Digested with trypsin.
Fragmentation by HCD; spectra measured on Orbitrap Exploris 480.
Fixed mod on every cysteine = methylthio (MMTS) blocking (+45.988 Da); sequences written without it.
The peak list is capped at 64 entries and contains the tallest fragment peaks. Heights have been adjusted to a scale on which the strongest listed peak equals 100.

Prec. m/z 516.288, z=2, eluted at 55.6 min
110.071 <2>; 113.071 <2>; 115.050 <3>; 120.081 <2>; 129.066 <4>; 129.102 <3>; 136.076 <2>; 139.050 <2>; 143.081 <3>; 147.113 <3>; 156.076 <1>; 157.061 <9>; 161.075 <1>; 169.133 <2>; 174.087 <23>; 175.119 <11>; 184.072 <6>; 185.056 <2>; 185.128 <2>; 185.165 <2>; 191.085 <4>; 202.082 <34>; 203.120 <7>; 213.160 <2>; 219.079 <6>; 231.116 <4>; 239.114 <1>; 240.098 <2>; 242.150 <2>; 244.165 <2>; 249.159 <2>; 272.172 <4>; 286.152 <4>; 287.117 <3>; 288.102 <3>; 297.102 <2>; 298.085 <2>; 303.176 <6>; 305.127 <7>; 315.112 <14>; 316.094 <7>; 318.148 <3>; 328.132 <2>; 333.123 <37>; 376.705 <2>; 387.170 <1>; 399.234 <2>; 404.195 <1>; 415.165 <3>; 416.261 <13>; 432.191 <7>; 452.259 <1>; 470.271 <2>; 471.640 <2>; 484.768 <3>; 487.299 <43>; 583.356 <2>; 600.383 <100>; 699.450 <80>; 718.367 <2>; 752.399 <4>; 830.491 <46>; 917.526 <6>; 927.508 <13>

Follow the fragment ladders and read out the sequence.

The precursor ion at m/z 516.288 carries charge 2+, so its neutral mass is 1030.561 Da.

From a start of water plus a proton (19.018), the y ions read from the C-terminal end:
y1 175.119: +156.101 = R
y2 303.176: +128.057 = Q
y3 416.261: +113.085 = L/I
y4 487.299: +71.038 = A
y5 600.383: +113.084 = L/I
y6 699.450: +99.067 = V
y7 830.491: +131.041 = M
y8 917.526: +87.035 = S
Last y ion to MH+: 114.04 = N

The b ladder begins at 1.007 (a proton) and is read from the N-terminus:
b2 202.082: +201.075 = possibly N + S
b3 333.123: +131.041 = M
b4 432.191: +99.068 = V

Answer: the peptide is NSMVLALQR, with calculated mass 1030.559 Da. These steps cannot tell L from I.

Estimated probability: 0.99
Identified fragments: 175.12 (y(1)), 303.18 (y(2)), 416.26 (y(3)), 487.30 (y(4)), 600.38 (y(5)), 699.45 (y(6)), 830.49 (y(7)), 917.53 (y(8)), 202.08 (b(2)), 333.12 (b(3)), 432.19 (b(4)), 286.15 (y(2)-NH3), 399.23 (y(3)-NH3), 470.27 (y(4)-NH3), 583.36 (y(5)-NH3), 184.07 (b(2)-H2O), 185.06 (b(2)-NH3), 315.11 (b(3)-H2O), 316.09 (b(3)-NH3), 415.17 (b(4)-NH3), 174.09 (a(2)), 305.13 (a(3)), 404.20 (a(4)), 185.13 (LA internal), 185.17 (VL-CO internal), 191.09 (SM-CO internal), 203.12 (MV-CO internal), 213.16 (VL internal), 219.08 (SM internal), 231.12 (MV internal), 242.15 (LQ internal), 318.15 (SMV internal)